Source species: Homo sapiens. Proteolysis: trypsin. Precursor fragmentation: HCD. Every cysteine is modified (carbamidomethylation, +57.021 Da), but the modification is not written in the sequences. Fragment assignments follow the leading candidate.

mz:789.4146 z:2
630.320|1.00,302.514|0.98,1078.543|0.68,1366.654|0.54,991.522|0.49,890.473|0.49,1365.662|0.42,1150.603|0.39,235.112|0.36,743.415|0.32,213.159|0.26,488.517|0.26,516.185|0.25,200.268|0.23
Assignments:
213.159 b2
630.320 y8
890.473 y10
991.522 y11
1078.543 y12
1365.662 y15
1366.654 y15 isotope
What it could be:
1. LVDTASTFLGGGSAGPK, 90%
Modified residues: none; Molecular formula: C69H112N18O24; Monoisotopic mass: 1576.8097 Da; Precursor mass error: +3.1 ppm; Bond coverage: 5 of 16; Taxon: Homo sapiens